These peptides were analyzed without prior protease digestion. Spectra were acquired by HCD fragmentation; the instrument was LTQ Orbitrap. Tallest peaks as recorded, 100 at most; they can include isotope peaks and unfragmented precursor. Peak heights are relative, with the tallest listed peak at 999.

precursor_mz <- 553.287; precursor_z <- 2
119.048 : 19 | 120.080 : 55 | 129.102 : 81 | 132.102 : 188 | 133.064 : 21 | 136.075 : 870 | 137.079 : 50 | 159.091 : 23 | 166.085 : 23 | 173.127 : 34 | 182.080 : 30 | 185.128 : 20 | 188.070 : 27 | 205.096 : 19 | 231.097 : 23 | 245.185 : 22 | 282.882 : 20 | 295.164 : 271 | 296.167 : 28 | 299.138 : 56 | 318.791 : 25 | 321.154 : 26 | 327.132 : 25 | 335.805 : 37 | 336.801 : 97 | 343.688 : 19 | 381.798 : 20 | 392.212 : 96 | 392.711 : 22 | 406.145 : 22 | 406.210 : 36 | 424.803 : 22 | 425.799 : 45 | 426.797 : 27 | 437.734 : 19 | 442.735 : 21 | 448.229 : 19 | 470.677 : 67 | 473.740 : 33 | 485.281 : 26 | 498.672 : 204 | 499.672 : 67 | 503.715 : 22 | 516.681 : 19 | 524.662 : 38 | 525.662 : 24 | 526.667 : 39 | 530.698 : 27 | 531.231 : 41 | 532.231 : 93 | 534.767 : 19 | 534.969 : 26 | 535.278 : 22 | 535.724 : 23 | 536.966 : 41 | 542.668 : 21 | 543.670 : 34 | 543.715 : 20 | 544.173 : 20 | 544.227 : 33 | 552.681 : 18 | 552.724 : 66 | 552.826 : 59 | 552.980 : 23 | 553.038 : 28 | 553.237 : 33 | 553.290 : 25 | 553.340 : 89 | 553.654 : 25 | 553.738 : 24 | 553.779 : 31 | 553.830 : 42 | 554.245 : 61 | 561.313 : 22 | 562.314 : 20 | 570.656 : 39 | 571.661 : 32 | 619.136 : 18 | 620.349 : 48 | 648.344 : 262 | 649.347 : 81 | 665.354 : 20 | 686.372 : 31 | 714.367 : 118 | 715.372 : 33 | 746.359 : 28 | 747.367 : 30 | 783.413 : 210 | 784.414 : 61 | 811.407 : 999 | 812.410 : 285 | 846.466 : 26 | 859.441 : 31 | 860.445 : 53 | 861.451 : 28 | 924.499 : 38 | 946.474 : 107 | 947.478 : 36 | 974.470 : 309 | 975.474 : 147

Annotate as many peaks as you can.
132.102 = y1 | 136.075 = Imm-Y | 137.079 = Imm-Y isotope | 185.128 = internal IA | 295.164 = y2 | 296.167 = y2 isotope | 299.138 = internal YY-CO | 327.132 = internal YY | 406.210 = b7++ | 485.281 = b5 | 620.349 = a6 | 648.344 = b6 | 649.347 = b6 isotope | 783.413 = a7 | 784.414 = a7 isotope | 811.407 = b7 | 812.410 = b7 isotope | 946.474 = a8 | 947.478 = a8 isotope | 974.470 = b8 | 975.474 = b8 isotope

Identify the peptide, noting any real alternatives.
GRIASYYYL
Confidence: very likely

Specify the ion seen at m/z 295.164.
m/z 295.164 = y2; the last 2 residues (YL), charge 1+.

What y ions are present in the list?
y1 and y2.

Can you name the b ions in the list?
b5, b6, b7 and b8.

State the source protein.
Activating signal cointegrator 1 complex subunit 3 (ASCC3, Q8N3C0), residues 1816 to 1824.